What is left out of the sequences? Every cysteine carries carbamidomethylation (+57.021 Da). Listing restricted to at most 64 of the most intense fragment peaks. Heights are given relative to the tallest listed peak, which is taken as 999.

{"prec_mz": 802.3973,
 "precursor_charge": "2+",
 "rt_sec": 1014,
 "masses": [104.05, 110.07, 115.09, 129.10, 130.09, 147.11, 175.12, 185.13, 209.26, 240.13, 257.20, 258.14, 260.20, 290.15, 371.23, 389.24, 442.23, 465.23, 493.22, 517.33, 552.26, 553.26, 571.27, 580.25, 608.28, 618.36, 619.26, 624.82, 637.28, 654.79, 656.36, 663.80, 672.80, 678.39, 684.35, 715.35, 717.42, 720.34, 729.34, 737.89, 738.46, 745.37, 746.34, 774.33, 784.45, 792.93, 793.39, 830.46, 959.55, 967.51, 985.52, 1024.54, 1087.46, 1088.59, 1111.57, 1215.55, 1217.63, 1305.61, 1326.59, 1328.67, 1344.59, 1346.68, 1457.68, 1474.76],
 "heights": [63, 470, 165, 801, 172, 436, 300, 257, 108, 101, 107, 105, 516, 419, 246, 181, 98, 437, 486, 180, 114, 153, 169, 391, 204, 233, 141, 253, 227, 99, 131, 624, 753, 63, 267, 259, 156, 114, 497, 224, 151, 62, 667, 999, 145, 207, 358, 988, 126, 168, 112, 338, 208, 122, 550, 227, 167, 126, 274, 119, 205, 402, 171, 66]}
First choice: (-17.03)-QLMHSGHPSEKEIK (confident)
Mods: cyclisation to pyroglutamate on the N-terminus | Chemical formula: C69H110N20O22S | Bond coverage: 9 of 13 | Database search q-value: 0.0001 | Protein match: Spectrin beta chain, non-erythrocytic 1 (SPTBN1, Q01082) | Residues: 914-927 | Neutral mass: 1602.780 Da
Labelled peaks:
mz,ion
104.05,imm. M
110.07,imm. H
129.10,y1-H2O
130.09,y1-NH3
147.11,y1
240.13,internal EK-H2O
258.14,internal EK
260.20,y2
371.23,y3-H2O
389.24,y3
442.23,internal PSEK
465.23,a4
493.22,b4
517.33,y4
552.26,a5
571.27,internal PSEKE
580.25,b5
608.28,b11^2
619.26,b6-H2O
624.82,y11^2
637.28,b6
663.80,b12-H2O^2
672.80,b12^2
684.35,internal PSEKEI
720.34,b13-H2O^2
729.34,b13^2
746.34,a7
774.33,b7
793.39,precursor-H2O^2
830.46,y7
967.51,y8
1024.54,y9
1087.46,b10
1111.57,y10
1215.55,b11
1326.59,b12-H2O
1344.59,b12
1457.68,b13

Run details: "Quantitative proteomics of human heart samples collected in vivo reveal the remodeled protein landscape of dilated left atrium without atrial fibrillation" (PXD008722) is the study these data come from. Sample source (organism): Homo sapiens. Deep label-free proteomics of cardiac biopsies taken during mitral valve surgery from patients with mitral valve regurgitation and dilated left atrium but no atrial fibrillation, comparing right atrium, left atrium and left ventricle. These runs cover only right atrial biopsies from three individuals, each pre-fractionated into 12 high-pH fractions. Conditions of this sample: material: right atrium biopsy; clinical group: mitral valve regurgitation; fraction: 12. The digesting enzyme was trypsin. Fragmentation was carried out by HCD, with Q Exactive as the instrument.